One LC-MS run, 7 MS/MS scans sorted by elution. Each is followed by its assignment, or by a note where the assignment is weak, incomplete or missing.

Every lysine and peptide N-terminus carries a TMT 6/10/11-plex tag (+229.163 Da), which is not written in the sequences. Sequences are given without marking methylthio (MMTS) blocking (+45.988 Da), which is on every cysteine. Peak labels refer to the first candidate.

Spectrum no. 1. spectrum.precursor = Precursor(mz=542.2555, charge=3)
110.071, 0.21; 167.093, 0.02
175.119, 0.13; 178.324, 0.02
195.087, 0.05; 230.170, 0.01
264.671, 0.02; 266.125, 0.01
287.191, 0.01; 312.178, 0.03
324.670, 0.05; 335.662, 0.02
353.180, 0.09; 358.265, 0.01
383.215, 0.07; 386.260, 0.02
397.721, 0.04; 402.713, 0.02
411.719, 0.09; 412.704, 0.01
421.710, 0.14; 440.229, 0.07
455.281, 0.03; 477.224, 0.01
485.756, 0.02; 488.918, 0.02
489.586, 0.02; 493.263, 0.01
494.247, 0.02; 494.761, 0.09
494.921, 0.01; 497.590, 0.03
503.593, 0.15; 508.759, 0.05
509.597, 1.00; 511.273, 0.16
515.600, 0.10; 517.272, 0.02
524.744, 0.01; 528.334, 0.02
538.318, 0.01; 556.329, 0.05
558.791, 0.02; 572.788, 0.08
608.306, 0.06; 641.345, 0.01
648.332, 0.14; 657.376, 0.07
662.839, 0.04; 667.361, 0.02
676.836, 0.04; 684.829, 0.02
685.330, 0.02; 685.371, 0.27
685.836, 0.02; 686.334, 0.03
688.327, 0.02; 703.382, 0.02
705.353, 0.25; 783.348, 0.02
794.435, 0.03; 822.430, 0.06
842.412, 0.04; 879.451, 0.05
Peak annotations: 175.119 is y1 +R | 312.178 is y2 +H | 383.215 is y3 +A | 511.273 is y4 +Q | 648.332 is y5 +H | 324.670 is y5++ | 705.353 is y6 +G | 353.180 is y6++ | 842.412 is y7 +H | 421.710 is y7++ | 287.191 is b1 +G | 386.260 is b2 +V | 783.348 is b5 +S(ph)TE | 493.263 is y4-H2O | 494.247 is y4-NH3 | 688.327 is y6-NH3 | 477.224 is y8-H2O++ | 455.281 is b3-H3PO4 | 556.329 is b4-H3PO4 | 685.371 is b5-H3PO4 | 822.430 is b6-H3PO4 | 411.719 is b6-H3PO4++ | 879.451 is b7-H3PO4 | 440.229 is b7-H3PO4++ | 508.759 is b8-H3PO4++ | 572.788 is b9-H3PO4++ | 608.306 is b10-H3PO4++ | 676.836 is b11-H3PO4++ | 358.265 is a2 | 509.597 is precursor-H3PO4+++ | 167.093 is HG-CO internal | 195.087 is HG internal | 266.125 is HQ internal | 110.071 is H immonium | 230.170 is whole tag
Peptide: GVS(ph)TEHGHQAHR (80%); alternatively GVST(ph)EHGHQAHR (15%)
Protein match: Histidine-rich calcium-binding protein (Hrc, Q9WVE4)

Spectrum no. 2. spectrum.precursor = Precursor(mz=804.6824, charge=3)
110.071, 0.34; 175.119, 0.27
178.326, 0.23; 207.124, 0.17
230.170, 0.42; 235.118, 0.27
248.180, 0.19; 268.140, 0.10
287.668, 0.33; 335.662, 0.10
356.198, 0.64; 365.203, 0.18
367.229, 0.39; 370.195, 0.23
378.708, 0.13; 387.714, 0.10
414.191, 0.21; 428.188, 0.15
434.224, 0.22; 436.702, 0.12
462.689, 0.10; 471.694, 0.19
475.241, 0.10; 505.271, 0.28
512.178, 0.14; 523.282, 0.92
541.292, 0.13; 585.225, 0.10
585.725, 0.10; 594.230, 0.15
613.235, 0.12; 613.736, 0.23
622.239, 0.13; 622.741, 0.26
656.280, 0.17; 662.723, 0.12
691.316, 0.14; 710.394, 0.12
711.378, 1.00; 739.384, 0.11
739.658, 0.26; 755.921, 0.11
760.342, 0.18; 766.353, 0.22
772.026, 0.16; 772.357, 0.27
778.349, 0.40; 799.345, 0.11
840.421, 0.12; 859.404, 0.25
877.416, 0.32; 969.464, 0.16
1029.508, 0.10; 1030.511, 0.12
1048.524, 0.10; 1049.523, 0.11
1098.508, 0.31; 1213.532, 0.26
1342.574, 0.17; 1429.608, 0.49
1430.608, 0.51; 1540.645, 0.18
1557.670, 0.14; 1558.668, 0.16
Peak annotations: 711.378 is y7 | 840.421 is y8 +E | 969.464 is y9 +E | 1098.508 is y10 +E | 1213.532 is y11 +D | 1342.574 is y12 +E | 1429.608 is y13 +S | 1557.670 is y14 +Q | 367.229 is b1 +H | 428.188 is b5++ | 1540.645 is y14-NH3 | 523.282 is b3-H3PO4 | 772.026 is precursor-H3PO4+++ | 110.071 is H immonium | 230.170 is whole tag | 772.357 is precursor-H3PO4+++ isotope | 1430.608 is y13 isotope | 1558.668 is y14 isotope
Peptide: HSS(ph)PHQSEDEEEPRDGPLG (80%); alternatively HS(ph)SPHQSEDEEEPRDGPLG (15%)
Protein match: Glycogen [starch] synthase, muscle (Gys1, Q9Z1E4)

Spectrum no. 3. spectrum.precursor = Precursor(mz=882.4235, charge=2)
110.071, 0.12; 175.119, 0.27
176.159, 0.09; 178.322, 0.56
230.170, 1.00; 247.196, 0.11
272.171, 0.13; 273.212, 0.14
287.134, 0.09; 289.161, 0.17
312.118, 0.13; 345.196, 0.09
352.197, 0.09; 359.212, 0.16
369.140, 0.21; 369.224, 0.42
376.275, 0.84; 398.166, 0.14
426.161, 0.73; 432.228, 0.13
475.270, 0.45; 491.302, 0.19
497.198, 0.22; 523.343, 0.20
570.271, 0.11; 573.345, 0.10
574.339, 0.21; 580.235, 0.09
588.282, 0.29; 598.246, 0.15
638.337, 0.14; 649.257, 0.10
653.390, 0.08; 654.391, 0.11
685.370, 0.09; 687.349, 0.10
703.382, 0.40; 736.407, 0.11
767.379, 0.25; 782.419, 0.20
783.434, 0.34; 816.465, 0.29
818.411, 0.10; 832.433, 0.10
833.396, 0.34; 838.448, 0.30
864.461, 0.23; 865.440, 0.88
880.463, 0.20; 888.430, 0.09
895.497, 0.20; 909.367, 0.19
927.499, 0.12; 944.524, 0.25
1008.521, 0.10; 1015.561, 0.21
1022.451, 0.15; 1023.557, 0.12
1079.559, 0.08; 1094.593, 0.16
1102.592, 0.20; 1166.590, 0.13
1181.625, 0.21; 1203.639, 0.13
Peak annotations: 175.119 is y1 +R | 272.171 is y2 +P | 369.224 is y3 +P | 782.419 is y7 | 895.497 is y8 +L | 1023.557 is y9 +Q | 1094.593 is y10 +A | 1181.625 is y11 +S | 345.196 is b1 +D | 432.228 is b2 +S | 352.197 is y3-NH3 | 230.170 is whole tag
Peptide: DSCSAQLGVQEPPR via the M+2 peak (90%)
Modified residues: only the fixed ones
Share of listed intensity explained: 21%
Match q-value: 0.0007
Protein match: Titin (Ttn, A2ASS6)
Order not fixed by the main ion series: G8-E11

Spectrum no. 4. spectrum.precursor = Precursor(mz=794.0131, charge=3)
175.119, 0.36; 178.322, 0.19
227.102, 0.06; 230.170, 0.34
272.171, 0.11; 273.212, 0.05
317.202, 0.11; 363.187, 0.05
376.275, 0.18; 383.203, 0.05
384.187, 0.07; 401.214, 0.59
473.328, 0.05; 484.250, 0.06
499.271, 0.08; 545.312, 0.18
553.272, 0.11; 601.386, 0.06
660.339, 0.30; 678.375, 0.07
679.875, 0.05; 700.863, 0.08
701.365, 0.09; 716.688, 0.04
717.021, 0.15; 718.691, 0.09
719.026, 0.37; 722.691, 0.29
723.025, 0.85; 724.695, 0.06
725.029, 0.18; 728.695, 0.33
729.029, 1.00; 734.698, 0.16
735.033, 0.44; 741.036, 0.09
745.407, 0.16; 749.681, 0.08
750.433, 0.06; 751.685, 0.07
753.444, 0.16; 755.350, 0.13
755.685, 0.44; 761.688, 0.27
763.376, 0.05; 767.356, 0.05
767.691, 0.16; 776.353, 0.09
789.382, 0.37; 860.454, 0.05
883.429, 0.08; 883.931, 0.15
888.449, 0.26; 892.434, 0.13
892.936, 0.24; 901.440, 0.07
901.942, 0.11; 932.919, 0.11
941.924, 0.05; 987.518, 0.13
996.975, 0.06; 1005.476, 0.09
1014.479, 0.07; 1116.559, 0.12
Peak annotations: 175.119 is y1 +R | 401.214 is y3 +PQ(deam) | 317.202 is b1 +S | 545.312 is b3 +ID | 660.339 is b4 +D | 789.382 is b5 +E | 888.449 is b6 +V | 987.518 is b7 +V | 1116.559 is b8 +E | 700.863 is b10++ +QR | 383.203 is y3-H2O | 384.187 is y3-NH3 | 484.250 is y4-H2O | 860.454 is a6 | 230.170 is whole tag | 701.365 is b10++ isotope
Peptide: SIDDEVVEQRS(ph)GS(ph)STPQ(deam)R (85%)
Modified residues: phosphorylation on S11, phosphorylation on S13 and deamidation on Q17
Precursor error: -0.9 ppm
Share of listed intensity explained: 28%
Protein match: 5'-AMP-activated protein kinase catalytic subunit alpha-2 (Prkaa2, Q8BRK8)
Order not fixed by the main ion series: I2-D3, Q9-R10, S11-T15, P16-Q17

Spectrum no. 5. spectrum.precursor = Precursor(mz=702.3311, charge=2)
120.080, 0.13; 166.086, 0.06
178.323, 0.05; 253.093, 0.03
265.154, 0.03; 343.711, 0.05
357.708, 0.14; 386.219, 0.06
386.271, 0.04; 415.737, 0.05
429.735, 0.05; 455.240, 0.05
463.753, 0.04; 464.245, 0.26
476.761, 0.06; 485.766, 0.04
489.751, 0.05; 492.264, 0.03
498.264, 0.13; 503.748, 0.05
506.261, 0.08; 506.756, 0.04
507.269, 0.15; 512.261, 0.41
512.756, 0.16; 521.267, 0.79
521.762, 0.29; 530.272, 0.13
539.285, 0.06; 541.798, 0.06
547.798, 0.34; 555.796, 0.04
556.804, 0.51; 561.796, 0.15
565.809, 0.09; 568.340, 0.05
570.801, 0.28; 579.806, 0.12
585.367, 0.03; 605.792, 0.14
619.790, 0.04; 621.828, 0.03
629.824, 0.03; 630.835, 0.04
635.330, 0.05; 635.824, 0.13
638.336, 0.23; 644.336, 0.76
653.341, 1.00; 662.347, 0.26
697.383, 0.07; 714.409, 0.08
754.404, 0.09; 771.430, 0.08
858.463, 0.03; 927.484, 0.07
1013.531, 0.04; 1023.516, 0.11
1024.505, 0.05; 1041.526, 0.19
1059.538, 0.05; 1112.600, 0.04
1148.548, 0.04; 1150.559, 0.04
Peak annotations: 166.086 is y1 +F | 265.154 is y2 +V | 386.271 is b1 +R | 585.367 is b4 +AGA | 714.409 is b5 +E | 357.708 is b5++ | 771.430 is b6 +G | 386.219 is b6++ | 858.463 is b7 +S | 429.735 is b7++ | 619.790 is b10++ +S(ph)NV | 568.340 is b4-NH3 | 697.383 is b5-NH3 | 754.404 is b6-NH3 | 927.484 is b8-H3PO4 | 464.245 is b8-H3PO4++ | 1041.526 is b9-H3PO4 | 521.267 is b9-H3PO4++ | 570.801 is b10-H3PO4++ | 653.341 is precursor-H3PO4++ | 120.080 is F immonium
Peptide: RAGAEGSS(ph)NVF (99%)
Modified residues: phosphorylation on S8
Precursor error: +2.2 ppm
Share of listed intensity explained: 41%
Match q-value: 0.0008
Protein match: Myosin regulatory light chain 11 (Myl11, P97457)
Order not fixed by the main ion series: A2-A4, S8-N9

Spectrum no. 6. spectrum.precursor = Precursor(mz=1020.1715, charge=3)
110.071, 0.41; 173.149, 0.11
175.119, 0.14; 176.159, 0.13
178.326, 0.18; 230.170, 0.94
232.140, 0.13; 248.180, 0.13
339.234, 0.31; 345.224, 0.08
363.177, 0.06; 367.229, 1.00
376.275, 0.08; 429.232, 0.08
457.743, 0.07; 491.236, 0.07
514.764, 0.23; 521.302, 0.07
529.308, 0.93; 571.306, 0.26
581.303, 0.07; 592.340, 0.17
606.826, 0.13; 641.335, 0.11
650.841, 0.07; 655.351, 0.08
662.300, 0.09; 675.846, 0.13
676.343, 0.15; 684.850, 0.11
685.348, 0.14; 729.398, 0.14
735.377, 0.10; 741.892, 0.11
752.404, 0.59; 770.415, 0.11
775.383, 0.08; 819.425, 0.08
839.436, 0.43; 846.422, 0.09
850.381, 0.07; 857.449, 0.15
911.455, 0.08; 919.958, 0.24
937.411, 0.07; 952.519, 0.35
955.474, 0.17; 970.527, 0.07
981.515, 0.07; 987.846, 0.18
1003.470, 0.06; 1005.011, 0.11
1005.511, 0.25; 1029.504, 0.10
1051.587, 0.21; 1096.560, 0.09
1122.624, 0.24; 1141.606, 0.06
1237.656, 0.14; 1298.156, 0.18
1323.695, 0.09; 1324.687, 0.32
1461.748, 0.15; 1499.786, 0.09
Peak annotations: 175.119 is y1 +R | 232.140 is y2 +G | 345.224 is y3 +L | 529.308 is y5 +PS | 850.381 is y8 +PGS(ph) | 937.411 is y9 +S | 367.229 is b1 +H | 521.302 is b3 +PG | 592.340 is b4 +A | 729.398 is b5 +H | 857.449 is b6 +Q | 429.232 is b6++ | 457.743 is b7++ +G | 514.764 is b8++ +N | 1141.606 is b9 +L | 571.306 is b9++ | 606.826 is b10++ +A | 1499.786 is b13 +SSL | 655.351 is y7-H3PO4 | 752.404 is y8-H3PO4 | 952.519 is y10-H3PO4 | 1051.587 is y11-H3PO4 | 1122.624 is y12-H3PO4 | 1323.695 is y14-H3PO4 | 641.335 is b11-H2O++ | 684.850 is b12-H2O++ | 685.348 is b12-NH3++ | 339.234 is a1 | 363.177 is PGAH internal | 491.236 is PGAHQ internal | 110.071 is H immonium | 230.170 is whole tag | 1324.687 is y14-H3PO4 isotope
Peptide: HPGAHQGNLASSLHSNAVISPGS(ph)PSLGR via the M+1 peak (99%)
Modified residues: phosphorylation on S23
Share of listed intensity explained: 66%
Protein match: Tensin-1 (Tns1, E9Q0S6)
Order not fixed by the main ion series: P2-G3, S11-L13, H14-I19, P21-S23, P24-S25

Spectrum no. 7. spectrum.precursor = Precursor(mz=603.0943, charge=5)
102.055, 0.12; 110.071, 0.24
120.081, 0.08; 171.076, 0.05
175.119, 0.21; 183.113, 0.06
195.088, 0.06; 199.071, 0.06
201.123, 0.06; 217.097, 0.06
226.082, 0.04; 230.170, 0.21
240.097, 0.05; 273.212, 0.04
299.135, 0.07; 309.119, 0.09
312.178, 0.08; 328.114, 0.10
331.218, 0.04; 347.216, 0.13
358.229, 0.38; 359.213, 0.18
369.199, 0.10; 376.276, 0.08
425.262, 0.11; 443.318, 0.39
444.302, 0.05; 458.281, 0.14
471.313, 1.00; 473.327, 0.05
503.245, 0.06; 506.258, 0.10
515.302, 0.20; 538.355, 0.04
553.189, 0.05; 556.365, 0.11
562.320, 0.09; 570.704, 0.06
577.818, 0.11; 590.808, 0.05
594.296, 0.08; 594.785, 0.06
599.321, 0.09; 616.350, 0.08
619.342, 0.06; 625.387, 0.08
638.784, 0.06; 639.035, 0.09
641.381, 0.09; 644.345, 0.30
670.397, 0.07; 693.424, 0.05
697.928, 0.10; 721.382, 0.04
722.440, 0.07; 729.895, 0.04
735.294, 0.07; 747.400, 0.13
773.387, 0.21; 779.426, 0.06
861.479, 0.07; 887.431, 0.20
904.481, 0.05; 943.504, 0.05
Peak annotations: 175.119 is y1 +R | 312.178 is y2 +H | 369.199 is y3 +G | 506.258 is y4 +H | 619.342 is y5 +L | 904.481 is y7 +RQ(deam) | 599.321 is y10++ +GHV | 359.213 is b1 +E | 458.281 is b2 +V | 515.302 is b3 +G | 644.345 is b4 +E | 773.387 is b5 +E | 887.431 is b6 +N | 590.808 is y10-NH3++ | 331.218 is a1 | 616.350 is a4 | 102.055 is E immonium | 110.071 is H immonium | 120.081 is F immonium | 230.170 is whole tag
Peptide: EVGEENVS(ph)EEVFRGHVRQ(deam)LHGHR via the M+1 peak (60%); alternatively EVGEENVS(ph)EEVFRGHVRQLHGHR via the M+2 peak (30%)
Protein match: Histidine rich calcium binding protein (Hrc, G5E8J6)

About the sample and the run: Species of origin: Mus musculus. Sample conditions: strain: C57BL/6J; material: quadriceps muscle; extract: TiO2 phosphopeptide enrichment (acetyl-lysine flow-through); sex: female; mixed groups: young, aged, aged + Corylin, pooled reference. Enzyme used for proteolysis: trypsin. The instrument used was Orbitrap Fusion Lumos.